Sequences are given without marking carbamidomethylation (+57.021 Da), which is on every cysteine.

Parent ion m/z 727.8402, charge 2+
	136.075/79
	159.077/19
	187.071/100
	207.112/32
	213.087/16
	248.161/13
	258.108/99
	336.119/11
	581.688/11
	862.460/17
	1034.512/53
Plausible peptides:
- DAAYGDGTANTAVTK (very likely)
Mods: none | Monoisotopic mass: 1453.6685 Da | Backbone bonds with an ion: 5 of 14 | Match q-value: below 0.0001 | Neutral mass: 1453.666 Da
Matched peaks: y2 +TK at 248.16, y9 at 862.46, y11 +GD at 1034.51, b2 +DA at 187.07, b3 +A at 258.11, a2 at 159.08, internal YGD at 336.12, immonium Y at 136.08

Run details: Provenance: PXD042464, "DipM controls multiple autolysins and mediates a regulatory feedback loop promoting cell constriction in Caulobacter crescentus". The specimen is from Caulobacter vibrioides. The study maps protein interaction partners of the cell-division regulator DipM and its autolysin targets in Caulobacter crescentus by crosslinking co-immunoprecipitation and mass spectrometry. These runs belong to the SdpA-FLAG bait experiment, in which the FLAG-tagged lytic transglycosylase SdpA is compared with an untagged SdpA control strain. The sample: strain: NA1000 derivative; material: cells; extract: anti-FLAG co-immunoprecipitation after formaldehyde crosslinking. enzyme=trypsin. Fragmentation: HCD; instrument: Q Exactive Plus.